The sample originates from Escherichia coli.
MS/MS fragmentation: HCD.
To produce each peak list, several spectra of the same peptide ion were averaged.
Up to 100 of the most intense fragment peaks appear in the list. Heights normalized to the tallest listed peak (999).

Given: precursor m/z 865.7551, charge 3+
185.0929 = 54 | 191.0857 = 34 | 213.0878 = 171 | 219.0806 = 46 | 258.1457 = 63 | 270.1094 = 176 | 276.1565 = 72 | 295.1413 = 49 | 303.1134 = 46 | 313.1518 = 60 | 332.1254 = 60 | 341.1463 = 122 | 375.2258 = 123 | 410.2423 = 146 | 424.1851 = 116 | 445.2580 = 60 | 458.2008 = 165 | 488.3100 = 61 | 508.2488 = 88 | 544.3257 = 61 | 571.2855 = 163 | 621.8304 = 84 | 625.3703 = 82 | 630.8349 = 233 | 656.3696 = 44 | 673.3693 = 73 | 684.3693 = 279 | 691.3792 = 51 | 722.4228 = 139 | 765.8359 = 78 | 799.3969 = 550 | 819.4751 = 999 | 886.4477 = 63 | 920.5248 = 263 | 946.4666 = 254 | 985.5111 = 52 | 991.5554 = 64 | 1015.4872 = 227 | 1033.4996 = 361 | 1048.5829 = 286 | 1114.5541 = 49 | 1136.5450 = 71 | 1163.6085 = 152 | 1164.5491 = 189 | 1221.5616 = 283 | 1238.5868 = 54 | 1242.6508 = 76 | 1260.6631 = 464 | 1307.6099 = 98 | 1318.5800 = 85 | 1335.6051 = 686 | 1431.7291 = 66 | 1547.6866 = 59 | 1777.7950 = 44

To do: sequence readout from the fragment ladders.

Charge 3+ and m/z 865.7551 put the neutral mass of the precursor at 2594.243 Da.

y series (read from the C-terminus; start 19.018, water plus a proton):
y2 276.1565: +257.1387 = a gap that may be E + K, or R + T (this step gives no order)
y3 375.2258: +99.0693 = V
y4 488.3100: +113.0842 = L/I
y5 625.3703: +137.0603 = H
y6 722.4228: +97.0525 = P
y7 819.4751: +97.0523 = P
y8 920.5248: +101.0497 = T
y9 991.5554: +71.0306 = A
y10 1048.5829: +57.0275 = G
y11 1163.6085: +115.0256 = D
y12 1260.6631: +97.0546 = P
y14 1431.7291: +171.0660 = a gap that may be G + N (this step gives no order)
Taking the last y ion from MH+ leaves 1163.52 = a gap (residues unknown)

In the b series, reading runs from the N-terminus and begins at a proton (1.007):
b(n) 458.2008: +457.1935 = a gap (residues unknown)
b(n) 571.2855: +113.0847 = L/I
b(n) 684.3693: +113.0838 = L/I
b(n) 799.3969: +115.0276 = D
b(n) 946.4666: +147.0697 = F
b(n) 1033.4996: +87.0330 = S
b(n) 1164.5491: +131.0495 = M
b(n) 1221.5616: +57.0125 = G
b(n) 1335.6051: +114.0435 = N
b(n) 1547.6866: +212.0815 = a gap that may be D + P (this step gives no order)

Combined: (457.1935 Da)LLDFSMGNPDGATPPHLV(257.1387 Da). These steps give only the mass of each gap. Mass does not tell L from I, so L stands for either.

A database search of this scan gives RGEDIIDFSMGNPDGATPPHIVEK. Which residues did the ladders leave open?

RGED accounts for the 457.1935 gap (calc. 457.192).
EK accounts for the 257.1387 gap (calc. 257.138).
The whole peptide comes to 2594.244 Da, against 2594.243 measured.

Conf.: 0.99
Interpreted peaks: 819.4751 [y7], 1335.6051 [b12], 799.3969 [b7], 1260.6631 [y12], 1033.4996 [b9], 1048.5829 [y10], 1221.5616 [b11], 684.3693 [b6], 920.5248 [y8], 946.4666 [b8], 630.8349 [y12^2], 1015.4872 [b9-H2O], 1164.5491 [b10], 270.1094 [int. PDG], 213.0878 [int. PD], 458.2008 [b4], 571.2855 [b5], 1163.6085 [y11], 410.2423 [y7^2], 722.4228 [y6], 375.2258 [y3], 341.1463 [int. PDGA], 1307.6099 [a12], 508.2488 [b9-H2O^2], 1318.5800 [b12-NH3], 621.8304 [y12-H2O^2], 625.3703 [y5], 765.8359 [b14-NH3^2], 1242.6508 [y12-H2O], 673.3693 [int. PPHIVE], 276.1565 [y2], 1136.5450 [a10], 1431.7291 [y14], 991.5554 [y9], 258.1457 [y2-H2O], 544.3257 [int. PPHIV], 488.3100 [y4], 445.2580 [int. PPHI], 1547.6866 [b14], 185.0929 [int. PD-CO], 303.1134 [int. MGN], 219.0806 [int. SM], 656.3696 [a6], 191.0857 [int. SM-CO]